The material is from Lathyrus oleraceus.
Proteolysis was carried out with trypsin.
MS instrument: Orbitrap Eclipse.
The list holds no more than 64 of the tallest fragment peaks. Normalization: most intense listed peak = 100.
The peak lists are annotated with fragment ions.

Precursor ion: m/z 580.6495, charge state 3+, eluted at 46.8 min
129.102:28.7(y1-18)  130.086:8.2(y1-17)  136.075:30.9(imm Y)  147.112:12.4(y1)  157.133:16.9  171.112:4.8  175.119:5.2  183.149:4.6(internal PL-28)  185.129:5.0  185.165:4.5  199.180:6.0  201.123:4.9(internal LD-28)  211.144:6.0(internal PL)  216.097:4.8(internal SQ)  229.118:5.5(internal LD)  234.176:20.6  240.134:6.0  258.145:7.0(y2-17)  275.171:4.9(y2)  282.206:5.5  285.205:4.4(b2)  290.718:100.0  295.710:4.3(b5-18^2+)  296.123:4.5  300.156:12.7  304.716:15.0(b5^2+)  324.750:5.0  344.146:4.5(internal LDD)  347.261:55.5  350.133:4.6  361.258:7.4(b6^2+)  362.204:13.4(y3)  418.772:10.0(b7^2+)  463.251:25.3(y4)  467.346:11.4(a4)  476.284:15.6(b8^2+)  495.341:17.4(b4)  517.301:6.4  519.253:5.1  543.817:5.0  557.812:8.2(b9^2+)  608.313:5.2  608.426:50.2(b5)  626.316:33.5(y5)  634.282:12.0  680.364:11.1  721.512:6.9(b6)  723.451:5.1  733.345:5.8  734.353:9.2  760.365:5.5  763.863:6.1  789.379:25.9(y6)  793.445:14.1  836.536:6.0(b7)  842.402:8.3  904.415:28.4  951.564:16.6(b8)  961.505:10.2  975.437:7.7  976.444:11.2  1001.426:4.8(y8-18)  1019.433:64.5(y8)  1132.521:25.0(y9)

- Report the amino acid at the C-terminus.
  K, lysine.

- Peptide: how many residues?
  14 amino acid residues.

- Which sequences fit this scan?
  {"RKPLLLDDYYTSQK": 0.99}

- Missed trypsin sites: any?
  Missed after R1; count 1.

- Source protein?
  Protein Ycf2 (KIW84_021700, A0A9D4Y990, Pisum sativum), residues 395 to 408; it is shared, with other genes numbering 2.

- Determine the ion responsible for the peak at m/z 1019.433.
  That's y8 at m/z 1019.433, in other words the last 8 residues (DDYYTSQK), charge 1+.